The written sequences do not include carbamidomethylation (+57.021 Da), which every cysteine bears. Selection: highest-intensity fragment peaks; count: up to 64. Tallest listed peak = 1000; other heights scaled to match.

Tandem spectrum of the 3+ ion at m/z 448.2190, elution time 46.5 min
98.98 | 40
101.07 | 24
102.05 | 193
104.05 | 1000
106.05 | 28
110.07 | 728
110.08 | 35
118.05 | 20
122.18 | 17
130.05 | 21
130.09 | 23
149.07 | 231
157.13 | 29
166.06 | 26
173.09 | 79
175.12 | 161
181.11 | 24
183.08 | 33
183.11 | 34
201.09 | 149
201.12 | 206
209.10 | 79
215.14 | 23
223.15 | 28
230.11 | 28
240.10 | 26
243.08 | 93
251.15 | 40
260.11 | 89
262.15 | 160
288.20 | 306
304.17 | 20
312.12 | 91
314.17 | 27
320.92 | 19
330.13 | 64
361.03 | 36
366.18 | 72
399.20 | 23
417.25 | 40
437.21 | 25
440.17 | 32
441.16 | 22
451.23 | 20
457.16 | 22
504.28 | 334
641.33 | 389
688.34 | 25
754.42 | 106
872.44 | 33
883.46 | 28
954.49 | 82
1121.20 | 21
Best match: MQEAEIHSEIR - confident, 99%
Calculated mass: 1341.6347 Da; Intensity explained: 75%; Backbone bonds with an ion: 9 of 10; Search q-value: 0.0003; Precursor neutral mass: 1341.635 Da; Order not shown by the fragments: M1-Q2
Fragment annotation:
- 175.12: y1
- 288.20: y2
- 417.25: y3
- 504.28: y4
- 641.33: y5
- 754.42: y6
- 883.46: y7
- 954.49: y8
- 260.11: b2
- 243.08: b2-NH3
- 173.09: internal-EA-CO
- 183.08: internal-EA-H2O
- 201.09: internal-EA
- 223.15: internal-IH-CO
- 251.15: internal-IH
- 312.12: internal-EAE-H2O
- 314.17: internal-AEI
- 330.13: internal-EAE
- 451.23: internal-AEIH
- 101.07: imm Q
- 102.05: imm E
- 104.05: imm M
- 110.07: imm H

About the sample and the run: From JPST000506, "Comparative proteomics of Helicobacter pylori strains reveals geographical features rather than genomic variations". Experimental condition: organism: Helicobacter pylori. For digestion, trypsin was used.